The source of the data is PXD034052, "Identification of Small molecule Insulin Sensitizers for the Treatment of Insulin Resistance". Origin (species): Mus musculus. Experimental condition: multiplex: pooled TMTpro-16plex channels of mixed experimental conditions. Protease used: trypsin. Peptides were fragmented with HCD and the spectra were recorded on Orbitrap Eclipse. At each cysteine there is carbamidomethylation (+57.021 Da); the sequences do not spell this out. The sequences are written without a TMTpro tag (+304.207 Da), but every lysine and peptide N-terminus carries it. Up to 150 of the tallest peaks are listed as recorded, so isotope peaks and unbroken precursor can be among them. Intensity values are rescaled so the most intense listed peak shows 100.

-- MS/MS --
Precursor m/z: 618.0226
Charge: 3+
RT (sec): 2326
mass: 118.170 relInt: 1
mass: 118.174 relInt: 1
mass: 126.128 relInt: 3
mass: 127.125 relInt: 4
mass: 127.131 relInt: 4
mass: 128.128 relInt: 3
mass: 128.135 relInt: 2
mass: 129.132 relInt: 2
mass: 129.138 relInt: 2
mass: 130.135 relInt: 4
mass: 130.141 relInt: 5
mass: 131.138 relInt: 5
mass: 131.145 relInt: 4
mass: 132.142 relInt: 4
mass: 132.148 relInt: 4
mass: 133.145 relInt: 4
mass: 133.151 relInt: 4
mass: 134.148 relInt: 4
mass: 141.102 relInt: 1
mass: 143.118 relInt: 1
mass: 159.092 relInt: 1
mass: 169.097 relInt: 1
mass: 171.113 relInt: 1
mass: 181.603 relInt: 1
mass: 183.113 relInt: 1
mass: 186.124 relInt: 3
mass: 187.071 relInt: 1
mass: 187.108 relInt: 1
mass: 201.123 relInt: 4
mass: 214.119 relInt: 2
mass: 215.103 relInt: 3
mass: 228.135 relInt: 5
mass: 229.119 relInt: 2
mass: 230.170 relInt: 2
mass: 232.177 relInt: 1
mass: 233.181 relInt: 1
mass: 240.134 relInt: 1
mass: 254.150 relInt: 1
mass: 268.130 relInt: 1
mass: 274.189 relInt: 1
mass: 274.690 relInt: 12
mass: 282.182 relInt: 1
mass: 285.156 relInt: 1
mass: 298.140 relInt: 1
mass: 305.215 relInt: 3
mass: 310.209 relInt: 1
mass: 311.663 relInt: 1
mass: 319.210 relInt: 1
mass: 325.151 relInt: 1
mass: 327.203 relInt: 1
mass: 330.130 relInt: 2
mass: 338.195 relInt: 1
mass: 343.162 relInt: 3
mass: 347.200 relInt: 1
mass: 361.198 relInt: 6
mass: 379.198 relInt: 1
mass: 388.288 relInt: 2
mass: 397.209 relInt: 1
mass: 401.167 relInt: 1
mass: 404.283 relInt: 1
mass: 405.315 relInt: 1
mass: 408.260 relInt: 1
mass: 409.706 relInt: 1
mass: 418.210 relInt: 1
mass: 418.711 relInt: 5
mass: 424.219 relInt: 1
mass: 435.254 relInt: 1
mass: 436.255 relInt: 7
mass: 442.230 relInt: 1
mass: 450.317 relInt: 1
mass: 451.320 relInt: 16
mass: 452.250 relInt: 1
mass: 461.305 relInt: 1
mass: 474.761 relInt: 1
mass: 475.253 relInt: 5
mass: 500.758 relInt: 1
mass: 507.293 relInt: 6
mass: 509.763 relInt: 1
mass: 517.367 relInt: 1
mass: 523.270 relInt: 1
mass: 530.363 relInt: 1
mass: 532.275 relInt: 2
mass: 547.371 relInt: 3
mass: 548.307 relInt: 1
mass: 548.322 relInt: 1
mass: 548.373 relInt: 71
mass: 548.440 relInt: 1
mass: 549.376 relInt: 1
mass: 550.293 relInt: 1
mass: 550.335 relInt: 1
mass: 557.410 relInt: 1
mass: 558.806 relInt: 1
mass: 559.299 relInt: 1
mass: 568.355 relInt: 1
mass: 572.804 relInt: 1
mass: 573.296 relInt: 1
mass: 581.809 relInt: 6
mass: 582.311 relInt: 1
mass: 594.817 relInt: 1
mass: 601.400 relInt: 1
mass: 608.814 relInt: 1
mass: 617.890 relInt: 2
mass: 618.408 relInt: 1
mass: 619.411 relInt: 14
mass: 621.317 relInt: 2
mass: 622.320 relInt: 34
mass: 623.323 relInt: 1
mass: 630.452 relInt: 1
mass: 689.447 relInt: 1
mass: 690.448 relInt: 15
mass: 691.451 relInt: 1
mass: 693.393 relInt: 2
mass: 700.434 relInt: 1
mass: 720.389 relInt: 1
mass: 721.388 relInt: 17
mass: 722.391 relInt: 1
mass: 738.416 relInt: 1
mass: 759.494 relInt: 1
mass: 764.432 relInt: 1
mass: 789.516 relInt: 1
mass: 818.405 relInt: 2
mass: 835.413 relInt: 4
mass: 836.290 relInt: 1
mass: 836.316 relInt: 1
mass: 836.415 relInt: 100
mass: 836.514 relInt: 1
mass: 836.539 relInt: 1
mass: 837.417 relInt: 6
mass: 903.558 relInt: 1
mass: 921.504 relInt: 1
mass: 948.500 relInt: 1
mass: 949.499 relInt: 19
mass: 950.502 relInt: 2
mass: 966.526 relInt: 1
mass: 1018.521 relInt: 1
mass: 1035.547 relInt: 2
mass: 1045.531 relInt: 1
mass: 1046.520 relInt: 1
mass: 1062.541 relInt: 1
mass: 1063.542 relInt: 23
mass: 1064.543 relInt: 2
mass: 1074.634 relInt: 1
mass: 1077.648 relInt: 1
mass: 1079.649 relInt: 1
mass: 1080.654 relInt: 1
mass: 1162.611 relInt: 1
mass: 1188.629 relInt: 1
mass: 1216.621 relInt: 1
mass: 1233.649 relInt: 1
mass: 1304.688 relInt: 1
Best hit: MADVDLNVAAPK
Conf.: 99%
Modifications: only the fixed ones
Formula: C69[13C]14H140N16[15N]4O24S
Monoisotopic mass: 1851.0421 Da
Error: +2.1 ppm
Share of listed intensity explained: 83%
From protein: AHNAK nucleoprotein (Ahnak, E9Q616)
Location: 577-588
Taxon: Mus musculus
Measured neutral mass: 1851.046 Da
Specificity: one end was not made by the enzyme
Peak assignments:
mz,ion
836.415,b5
548.373,y2
622.320,b3
1063.542,b7
949.499,b6
721.388,b4
451.320,y1
690.448,y4
274.690,y2(2+)
436.255,b1
837.417,b5 13C
507.293,b2
228.135,internal LN
130.141,tag reporter
131.138,tag reporter
131.145,tag reporter
127.131,tag reporter
132.142,tag reporter
133.145,tag reporter
133.151,tag reporter
134.148,tag reporter
130.135,tag reporter
127.125,tag reporter
201.123,internal DL-CO
132.148,tag reporter
126.128,tag reporter
128.128,tag reporter
215.103,internal DV
305.215,intact tag
343.162,internal DLN
186.124,internal NV-CO
229.119,internal DL
1035.547,a7
214.119,internal NV
128.135,tag reporter
129.132,tag reporter
330.130,internal DVD
129.138,tag reporter
1064.543,b7 13C
818.405,b5-H2O
950.502,b6 13C
693.393,a4
789.516,y5
285.156,internal NVA
921.504,a6
1162.611,b8
623.323,b3 13C
171.113,internal VA
1233.649,b9
1045.531,b7-H2O
401.167,internal ADVD
549.376,y2 13C
722.391,b4 13C
169.097,internal AP
310.209,y3(2+)
141.102,internal AP-CO
408.260,a1
601.400,y3-H2O
442.230,internal VDLN
1216.621,b9-NH3
1046.520,b7-NH3
903.558,y6
530.363,y2-H2O
187.108,internal DV-CO
327.203,internal LNV
240.134,internal AAP
187.071,internal AD
691.451,y4 13C
143.118,internal VA-CO
1304.688,b10